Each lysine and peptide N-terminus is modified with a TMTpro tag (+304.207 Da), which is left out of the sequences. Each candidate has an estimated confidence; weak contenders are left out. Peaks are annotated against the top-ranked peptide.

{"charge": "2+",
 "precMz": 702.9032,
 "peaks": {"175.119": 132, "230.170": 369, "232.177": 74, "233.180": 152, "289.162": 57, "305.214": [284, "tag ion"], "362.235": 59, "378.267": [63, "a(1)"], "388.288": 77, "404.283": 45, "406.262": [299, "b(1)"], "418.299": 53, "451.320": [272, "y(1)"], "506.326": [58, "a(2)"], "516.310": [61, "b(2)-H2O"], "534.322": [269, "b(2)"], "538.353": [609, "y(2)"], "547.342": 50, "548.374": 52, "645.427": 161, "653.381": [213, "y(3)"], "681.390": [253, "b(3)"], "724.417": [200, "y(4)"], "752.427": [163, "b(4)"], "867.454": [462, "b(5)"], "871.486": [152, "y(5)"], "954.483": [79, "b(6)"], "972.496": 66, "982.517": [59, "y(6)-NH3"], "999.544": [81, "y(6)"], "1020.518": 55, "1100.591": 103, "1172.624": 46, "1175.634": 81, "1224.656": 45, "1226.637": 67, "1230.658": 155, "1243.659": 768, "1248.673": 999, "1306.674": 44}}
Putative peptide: TQFADSK (0.99)
Modifications: only the fixed ones; Chemical formula: C50[13C]14H103N11[15N]4O19; Mass error: +0.9 ppm; Matched intensity: 49%; Bonds covered: 6 of 6; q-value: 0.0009; Organism: Homo sapiens

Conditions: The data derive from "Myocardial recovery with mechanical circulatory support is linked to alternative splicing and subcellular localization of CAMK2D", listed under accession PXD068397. The sample comes from Homo sapiens. Protease: trypsin. Instrument: Q Exactive HF-X. Where isotope peaks gave a fragment's charge, it was converted to its singly charged m/z.